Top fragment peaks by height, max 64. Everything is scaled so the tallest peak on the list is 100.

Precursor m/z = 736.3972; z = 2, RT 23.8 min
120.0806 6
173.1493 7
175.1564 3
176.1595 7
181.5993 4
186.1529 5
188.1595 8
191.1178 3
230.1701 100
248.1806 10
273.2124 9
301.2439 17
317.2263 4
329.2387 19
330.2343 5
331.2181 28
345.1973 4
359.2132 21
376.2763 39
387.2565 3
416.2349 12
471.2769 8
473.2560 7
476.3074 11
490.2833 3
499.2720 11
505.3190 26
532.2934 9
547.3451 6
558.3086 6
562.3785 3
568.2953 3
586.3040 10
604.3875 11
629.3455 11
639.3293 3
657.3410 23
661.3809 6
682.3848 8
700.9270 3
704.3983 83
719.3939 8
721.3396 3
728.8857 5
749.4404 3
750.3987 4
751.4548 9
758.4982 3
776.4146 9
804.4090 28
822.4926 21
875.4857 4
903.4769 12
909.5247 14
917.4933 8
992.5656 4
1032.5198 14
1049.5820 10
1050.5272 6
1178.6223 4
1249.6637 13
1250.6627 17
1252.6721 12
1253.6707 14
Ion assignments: 120.0806 = immonium F; 230.1701 = tag ion; 331.2181 = a1; 359.2132 = b1; 376.2763 = y1; 416.2349 = b2; 499.2720 = b3-CH4SO; 505.3190 = y2; 586.3040 = b4-CH4SO; 604.3875 = y3; 657.3410 = b5-CH4SO; 704.3983 = p-CH4SO 2+; 721.3396 = b5; 751.4548 = y4; 804.4090 = b6-CH4SO; 822.4926 = y5; 903.4769 = b7-CH4SO; 909.5247 = y6; 992.5656 = y7-CH4SO; 1032.5198 = b8-CH4SO; 1049.5820 = y8-CH4SO
Peptide candidates:
* (tmt)-EGM(ox)SAFVEK(tmt) (confident)
Elemental formula: C59[13C]8H108N12[15N]2O20S
Monoisotopic mass: 1470.7794 Da
Explained intensity: 61%
Bonds covered: 8 of 8
Protein: Enoyl-CoA hydratase, mitochondrial (Echs1, P14604)
Position in protein: 274-282
Taxon: Rattus norvegicus

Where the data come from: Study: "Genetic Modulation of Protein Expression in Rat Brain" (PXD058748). The sample comes from Rattus norvegicus. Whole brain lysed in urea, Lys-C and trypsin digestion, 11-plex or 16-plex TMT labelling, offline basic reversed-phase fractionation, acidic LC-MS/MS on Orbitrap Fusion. The sample: material: whole brain. Enzyme: trypsin. For these measurements the instrument was Orbitrap Fusion and fragmentation was done by HCD.